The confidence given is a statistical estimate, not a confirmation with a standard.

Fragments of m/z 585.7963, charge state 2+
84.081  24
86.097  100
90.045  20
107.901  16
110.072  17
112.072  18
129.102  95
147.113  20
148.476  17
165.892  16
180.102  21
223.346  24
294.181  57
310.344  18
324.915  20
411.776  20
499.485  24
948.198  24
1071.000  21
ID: LM(+15.99)EKPFDFK (confidence 90%)
PTMs: oxidation on M2
Formula: C55H83N11O15S
Theoretical neutral mass: 1169.5791 Da
Intensity explained: 52%
Bonds covered: 2 of 8
Organism: Nitrososphaera viennensis
Precursor neutral mass: 1169.578 Da
Identified fragments: imm. L/I (86.097); y1-H2O (129.102); y2 (294.181); imm. K-NH3 (84.081); y1 (147.113)

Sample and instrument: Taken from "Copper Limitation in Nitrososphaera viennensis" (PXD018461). Organism of origin: Nitrososphaera viennensis EN76. Sample conditions: strain: EN76; material: cells; treatment: copper limitation (TETA chelator); time: 13 days; extract: TRIzol protein extract. Protein cleavage by trypsin. Run on Q Exactive Plus. These are deconvoluted peaks, so an ion of higher charge, the precursor included, can appear at its 1+ m/z.